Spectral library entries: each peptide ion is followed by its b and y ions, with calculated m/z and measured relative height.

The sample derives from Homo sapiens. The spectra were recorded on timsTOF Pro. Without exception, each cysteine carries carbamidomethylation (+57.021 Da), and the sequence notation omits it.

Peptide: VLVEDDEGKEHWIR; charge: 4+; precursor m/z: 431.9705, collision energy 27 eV
<peaks>
288.20  41 <y2>
463.25  100 <y7++>
474.28  57 <y3>
527.78  45 <y8++>
585.29  87 <y9++>
611.34  55 <y4>
642.80  78 <y10++>
707.32  51 <y11++>
740.38  78 <y5>
756.86  90 <y12++>
868.48  41 <y6>
925.50  51 <y7>
1054.54  52 <y8>
1169.57  44 <y9>
1284.60  13 <y10>
</peaks>

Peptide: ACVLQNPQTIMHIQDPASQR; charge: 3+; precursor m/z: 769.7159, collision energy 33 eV
<peaks>
331.14  50 <b3>
444.23  74 <b4>
526.27  100 <y9++>
558.30  34 <y5>
572.29  50 <b5>
673.33  42 <y6>
686.33  62 <b6>
811.41  50 <y14++>
868.43  50 <y15++>
911.44  23 <b8>
989.00  64 <y17++>
1038.54  36 <y18++>
1051.53  39 <y9>
1182.57  46 <y10>
</peaks>

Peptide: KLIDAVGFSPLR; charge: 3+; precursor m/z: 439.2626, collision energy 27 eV
<peaks>
385.26  29 <y3>
470.30  52 <b4>
472.29  33 <y4>
541.33  39 <b5>
619.36  55 <y5>
640.40  10 <b6>
676.38  100 <y6>
697.42  30 <b7>
775.45  29 <y7>
</peaks>

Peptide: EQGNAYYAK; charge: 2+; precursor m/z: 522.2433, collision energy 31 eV
<peaks>
381.21  44 <y3>
544.28  38 <y4>
615.31  27 <y5>
729.36  9 <y6>
786.38  100 <y7>
914.44  4 <y8>
</peaks>

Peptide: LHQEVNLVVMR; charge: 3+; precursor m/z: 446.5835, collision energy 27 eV
<peaks>
379.21  42 <b3>
405.23  100 <y3>
504.30  44 <y4>
508.25  41 <b4>
607.32  44 <b5>
617.38  27 <y5>
721.36  5 <b6>
731.42  17 <y6>
834.45  49 <b7>
</peaks>

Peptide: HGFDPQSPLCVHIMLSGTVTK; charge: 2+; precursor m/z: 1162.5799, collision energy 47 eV
<peaks>
457.18  68 <b4>
592.33  100 <y6>
682.29  57 <b6>
769.33  34 <b7>
836.45  62 <y8>
949.54  47 <y9>
1345.70  48 <y12>
</peaks>

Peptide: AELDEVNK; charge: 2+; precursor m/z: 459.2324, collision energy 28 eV
<peaks>
201.09  19 <b2>
261.16  14 <y2>
360.22  12 <y3>
489.27  27 <y4>
558.24  11 <b5>
604.29  100 <y5>
657.31  13 <b6>
717.38  83 <y6>
771.35  7 <b7>
846.42  19 <y7>
</peaks>

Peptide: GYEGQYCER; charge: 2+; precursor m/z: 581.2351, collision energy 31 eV
<peaks>
350.13  72 <b3>
464.19  100 <y3>
627.26  55 <y4>
812.34  63 <y6>
941.38  46 <y7>
</peaks>